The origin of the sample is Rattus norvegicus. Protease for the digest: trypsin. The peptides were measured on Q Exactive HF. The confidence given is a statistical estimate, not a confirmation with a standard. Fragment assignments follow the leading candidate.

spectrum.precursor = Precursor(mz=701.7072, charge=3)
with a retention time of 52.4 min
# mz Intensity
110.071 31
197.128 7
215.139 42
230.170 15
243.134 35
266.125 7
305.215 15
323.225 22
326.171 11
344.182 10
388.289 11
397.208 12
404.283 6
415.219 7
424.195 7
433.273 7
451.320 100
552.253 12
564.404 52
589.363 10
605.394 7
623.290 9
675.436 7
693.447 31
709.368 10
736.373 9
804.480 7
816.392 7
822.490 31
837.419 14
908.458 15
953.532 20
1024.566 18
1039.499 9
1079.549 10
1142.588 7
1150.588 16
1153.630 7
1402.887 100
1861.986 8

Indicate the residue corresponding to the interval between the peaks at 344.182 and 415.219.
Peak-to-peak difference 71.037; matches alanine (A), residue mass 71.037.

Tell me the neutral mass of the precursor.
2102.100 Da = 3 × (m/z − 1.00728).

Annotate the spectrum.
451.320 = y1 +K(+304.21), 564.404 = y2 +L, 693.447 = y3 +E, 822.490 = y4 +E, 953.532 = y5 +M, 1024.566 = y6 +A, 243.134 = b2 +LE, 344.182 = b3 +T, 415.219 = b4 +A, 1079.549 = b10, 1150.588 = b11 +A, 675.436 = y3-H2O, 804.480 = y4-H2O, 326.171 = b3-H2O, 397.208 = b4-H2O, 215.139 = a2, 266.125 = internal HQ, 424.195 = internal ASHQ, 110.071 = H immonium, 305.215 = whole tag

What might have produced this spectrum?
{"LETAIASHQQAMEELK(+304.21)": "very high, 99%"}

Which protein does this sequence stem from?
CAP-Gly domain-containing linker protein 1 (Clip1, Q9JK25), residues 615 to 630; number of other genes with the same peptide: 1.

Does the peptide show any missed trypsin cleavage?
None were missed.

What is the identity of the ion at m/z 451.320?
What appears at m/z 451.320 is y1, namely the last residue (K), charge 1+.